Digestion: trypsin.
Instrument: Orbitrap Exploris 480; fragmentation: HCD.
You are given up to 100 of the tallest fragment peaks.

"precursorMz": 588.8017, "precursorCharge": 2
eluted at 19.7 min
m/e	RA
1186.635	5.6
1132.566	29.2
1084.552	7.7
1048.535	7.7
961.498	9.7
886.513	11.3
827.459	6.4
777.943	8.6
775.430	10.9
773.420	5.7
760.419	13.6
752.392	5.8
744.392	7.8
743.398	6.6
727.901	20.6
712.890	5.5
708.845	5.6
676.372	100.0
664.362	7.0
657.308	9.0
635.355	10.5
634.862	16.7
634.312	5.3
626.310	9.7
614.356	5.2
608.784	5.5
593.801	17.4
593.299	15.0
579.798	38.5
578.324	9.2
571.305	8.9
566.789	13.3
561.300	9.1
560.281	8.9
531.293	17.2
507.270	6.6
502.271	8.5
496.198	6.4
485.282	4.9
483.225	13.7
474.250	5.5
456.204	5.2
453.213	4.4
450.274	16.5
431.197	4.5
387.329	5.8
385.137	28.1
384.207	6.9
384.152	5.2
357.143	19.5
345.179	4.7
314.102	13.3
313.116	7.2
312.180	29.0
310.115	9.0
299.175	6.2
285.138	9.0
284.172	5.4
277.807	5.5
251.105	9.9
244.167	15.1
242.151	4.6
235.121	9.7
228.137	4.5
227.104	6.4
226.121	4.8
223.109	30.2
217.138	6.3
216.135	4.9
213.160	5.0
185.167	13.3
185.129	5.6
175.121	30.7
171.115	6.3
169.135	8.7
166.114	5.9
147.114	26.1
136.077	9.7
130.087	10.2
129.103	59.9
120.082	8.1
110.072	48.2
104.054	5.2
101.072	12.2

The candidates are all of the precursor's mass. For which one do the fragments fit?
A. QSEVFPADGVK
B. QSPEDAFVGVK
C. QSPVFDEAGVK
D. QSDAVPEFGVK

The answer is QSDAVPEFGVK, option D. b and y ions matched in the spectrum: 3 for A, 3 for B, 3 for C and 6 for D.

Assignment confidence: 99%
Peak assignments: 147.11 = y1+ +K | 450.27 = y4+ +FGV | 676.37 = y6+ +PE | 775.43 = y7+ +V | 961.50 = y9+ +DA | 1048.54 = y10+ +S | 129.10 = y1-H2O+ | 130.09 = y1-NH3+ | 561.30 = y5-H2O+ | 313.12 = b3-H2O+ | 314.10 = b3-NH3+ | 384.15 = b4-H2O+ | 385.14 = b4-NH3+ | 483.23 = b5-H2O+ | 101.07 = a1+ | 579.80 = prec-H2O++ | 431.20 = PEFG internal | 120.08 = immonium F